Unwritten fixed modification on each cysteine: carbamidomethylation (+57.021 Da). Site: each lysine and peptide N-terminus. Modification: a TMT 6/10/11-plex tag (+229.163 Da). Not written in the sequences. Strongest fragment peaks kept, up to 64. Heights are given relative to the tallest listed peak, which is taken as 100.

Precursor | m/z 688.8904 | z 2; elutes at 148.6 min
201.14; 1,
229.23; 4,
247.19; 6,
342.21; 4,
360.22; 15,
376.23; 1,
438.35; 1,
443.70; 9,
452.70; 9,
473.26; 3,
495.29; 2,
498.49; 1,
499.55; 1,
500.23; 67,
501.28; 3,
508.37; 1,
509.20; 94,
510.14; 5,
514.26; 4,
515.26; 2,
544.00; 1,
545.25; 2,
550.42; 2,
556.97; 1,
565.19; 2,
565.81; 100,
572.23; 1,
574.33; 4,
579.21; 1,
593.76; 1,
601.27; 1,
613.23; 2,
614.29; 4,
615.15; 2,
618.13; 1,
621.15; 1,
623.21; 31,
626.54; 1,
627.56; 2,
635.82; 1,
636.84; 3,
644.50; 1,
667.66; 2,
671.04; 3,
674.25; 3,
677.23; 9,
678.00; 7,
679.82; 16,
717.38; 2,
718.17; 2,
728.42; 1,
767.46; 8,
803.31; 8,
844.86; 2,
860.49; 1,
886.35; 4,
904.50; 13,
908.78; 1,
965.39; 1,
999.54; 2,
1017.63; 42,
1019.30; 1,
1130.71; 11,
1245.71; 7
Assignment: TITEETILDL
Probability: 0.99
Mods: only the fixed ones
Chemical formula: C58[13C]4H106N11[15N]O22
Calculated monoisotopic mass: 1375.7649 Da
Intensity explained: 25%
Bond coverage: 5 of 9
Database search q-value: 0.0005
Organism: Paratrimastix pyriformis
Labelled peaks:
201.14; 1 ?,
229.23; 4 y(2)-H2O,
247.19; 6 y(2),
342.21; 4 y(3)-H2O,
360.22; 15 y(3),
376.23; 1 ?,
438.35; 1 ?,
443.70; 9 ?,
452.70; 9 ?,
473.26; 3 y(4),
495.29; 2 ?,
498.49; 1 ?,
499.55; 1 ?,
500.23; 67 ?,
501.28; 3 ?,
508.37; 1 ?,
509.20; 94 ?,
510.14; 5 ?,
514.26; 4 ?,
515.26; 2 ?,
544.00; 1 ?,
545.25; 2 ?,
550.42; 2 ?,
556.97; 1 ?,
565.19; 2 ?,
565.81; 100 ?,
572.23; 1 ?,
574.33; 4 y(5),
579.21; 1 ?,
593.76; 1 ?,
601.27; 1 ?,
613.23; 2 ?,
614.29; 4 ?,
615.15; 2 ?,
618.13; 1 ?,
621.15; 1 ?,
623.21; 31 ?,
626.54; 1 ?,
627.56; 2 ?,
635.82; 1 ?,
636.84; 3 ?,
644.50; 1 ?,
667.66; 2 ?,
671.04; 3 ?,
674.25; 3 ?,
677.23; 9 ?,
678.00; 7 ?,
679.82; 16 precursor-H2O++,
717.38; 2 ?,
718.17; 2 ?,
728.42; 1 ?,
767.46; 8 ?,
803.31; 8 b(5),
844.86; 2 ?,
860.49; 1 ?,
886.35; 4 b(6)-H2O,
904.50; 13 b(6),
908.78; 1 ?,
965.39; 1 ?,
999.54; 2 b(7)-H2O,
1017.63; 42 b(7),
1019.30; 1 ?,
1130.71; 11 b(8),
1245.71; 7 b(9)

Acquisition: The sample originates from Paratrimastix pyriformis. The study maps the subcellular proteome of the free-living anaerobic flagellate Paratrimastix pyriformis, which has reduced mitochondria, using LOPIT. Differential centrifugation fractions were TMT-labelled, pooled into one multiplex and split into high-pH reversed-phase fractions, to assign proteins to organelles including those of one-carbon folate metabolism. Sample conditions: material: cells; tmt channels: differential centrifugation subcellular fractions (LOPIT). The peptides come from proteins digested with trypsin. MS/MS on Orbitrap Fusion, fragmentation by CID. Fragments were measured at unit resolution, so match them within 0.5 m/z.